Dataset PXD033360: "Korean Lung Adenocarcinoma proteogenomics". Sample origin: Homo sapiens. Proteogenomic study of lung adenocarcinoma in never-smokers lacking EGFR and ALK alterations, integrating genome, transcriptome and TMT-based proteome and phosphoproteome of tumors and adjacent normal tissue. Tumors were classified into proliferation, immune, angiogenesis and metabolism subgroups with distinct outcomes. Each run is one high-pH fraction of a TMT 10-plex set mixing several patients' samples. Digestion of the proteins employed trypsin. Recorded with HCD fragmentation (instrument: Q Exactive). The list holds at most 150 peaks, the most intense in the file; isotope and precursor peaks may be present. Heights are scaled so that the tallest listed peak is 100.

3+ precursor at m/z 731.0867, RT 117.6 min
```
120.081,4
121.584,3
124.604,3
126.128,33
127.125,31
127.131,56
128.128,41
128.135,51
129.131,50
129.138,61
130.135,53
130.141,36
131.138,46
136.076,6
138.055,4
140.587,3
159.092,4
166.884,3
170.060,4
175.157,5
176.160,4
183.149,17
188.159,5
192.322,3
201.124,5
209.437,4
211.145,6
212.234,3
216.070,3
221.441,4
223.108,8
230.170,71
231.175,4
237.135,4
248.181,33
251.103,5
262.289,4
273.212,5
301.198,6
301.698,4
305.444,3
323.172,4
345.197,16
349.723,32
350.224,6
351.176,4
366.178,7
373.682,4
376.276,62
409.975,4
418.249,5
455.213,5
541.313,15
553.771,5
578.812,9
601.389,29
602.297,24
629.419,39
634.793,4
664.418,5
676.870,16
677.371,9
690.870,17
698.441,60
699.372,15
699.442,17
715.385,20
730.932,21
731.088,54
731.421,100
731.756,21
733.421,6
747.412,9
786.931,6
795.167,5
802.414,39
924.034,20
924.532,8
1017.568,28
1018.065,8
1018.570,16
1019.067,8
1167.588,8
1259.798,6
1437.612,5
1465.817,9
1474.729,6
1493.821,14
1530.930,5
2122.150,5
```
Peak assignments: 376.276 [y1+] | 601.389 [y3+] | 301.198 [y3++] | 698.441 [y4+] | 349.723 [y4++] | 924.034 [y14++] | 345.197 [b1+] | 602.297 [b3+] | 715.385 [b4+] | 802.414 [b5+] | 690.870 [b10++] | 1493.821 [b11+] | 747.412 [b11++] | 1167.588 [b8-NH3+] | 786.931 [b12-H2O++] | 1465.817 [a11+] | 731.088 [parent+++] | 183.149 [internal LP-CO] | 201.124 [internal LS] | 211.145 [internal LP] | 323.172 [internal PPQ] | 230.170 [cleaved tag] | 126.128 [reporter ion] | 127.125 [reporter ion] | 127.131 [reporter ion] | 128.128 [reporter ion] | 128.135 [reporter ion] | 129.131 [reporter ion] | 129.138 [reporter ion] | 130.135 [reporter ion] | 130.141 [reporter ion] | 131.138 [reporter ion] | 231.175 [cleaved tag isotope] | 301.698 [y3++ isotope] | 350.224 [y4++ isotope] | 699.442 [y4+ isotope] | 731.421 [parent+++ isotope] | 731.756 [parent+++ 2nd isotope] | 924.532 [y14++ isotope]
Best match: (tmt)-DQELSPREPVLPPQK(tmt)
Confidence: 0.99
Modifications: a TMT 6/10/11-plex tag on the N-terminus and a TMT 6/10/11-plex tag on K15
Theoretical neutral mass: 2190.2414 Da
Precursor mass error: -1.4 ppm
Matched intensity: 75%
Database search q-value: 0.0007
Organism: Homo sapiens